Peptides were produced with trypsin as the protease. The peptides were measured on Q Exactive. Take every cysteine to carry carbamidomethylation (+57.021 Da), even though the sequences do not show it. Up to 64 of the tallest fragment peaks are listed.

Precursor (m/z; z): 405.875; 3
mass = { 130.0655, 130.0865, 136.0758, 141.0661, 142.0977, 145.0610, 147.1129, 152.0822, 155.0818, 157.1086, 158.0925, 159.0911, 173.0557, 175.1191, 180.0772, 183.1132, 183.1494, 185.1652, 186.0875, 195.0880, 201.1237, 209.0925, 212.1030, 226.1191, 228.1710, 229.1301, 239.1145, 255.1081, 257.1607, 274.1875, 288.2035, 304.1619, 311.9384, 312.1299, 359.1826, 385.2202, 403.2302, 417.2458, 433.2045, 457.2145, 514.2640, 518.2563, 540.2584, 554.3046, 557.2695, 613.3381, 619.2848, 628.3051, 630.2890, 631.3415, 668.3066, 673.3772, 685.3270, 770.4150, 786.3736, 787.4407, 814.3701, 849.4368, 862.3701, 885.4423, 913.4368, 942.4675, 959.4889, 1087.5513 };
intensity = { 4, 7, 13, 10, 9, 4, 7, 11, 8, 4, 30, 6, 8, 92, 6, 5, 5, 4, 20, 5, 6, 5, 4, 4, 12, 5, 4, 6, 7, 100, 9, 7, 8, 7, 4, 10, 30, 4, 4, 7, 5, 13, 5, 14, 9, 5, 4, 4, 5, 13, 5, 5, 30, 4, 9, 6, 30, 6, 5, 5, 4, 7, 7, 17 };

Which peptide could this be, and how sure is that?
1. GAGAGDRLDEVR - 0.99

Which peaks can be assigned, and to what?
- y2, 274.1875
- y1, 175.1191
- y3, 403.2302
- a3, 158.0925
- b3, 186.0875
- y10, 1087.5513
- y5, 631.3415
- y4, 518.2563
- y3-H2O, 385.2202
- internal-GD, 173.0557
- y8-NH3, 942.4675
- y2-NH3, 257.1607
- y8, 959.4889
- y6, 787.4407
- internal-RLDE, 514.2640
- y7-NH3, 885.4423
- b4-H2O, 239.1145
- y1-H2O, 157.1086
- internal-GD-CO, 145.0610
- y6-NH3, 770.4150

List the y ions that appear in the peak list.
y1, y2, y3, y4, y5, y6, y8 and y10.

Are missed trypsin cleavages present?
1 missed: after R7.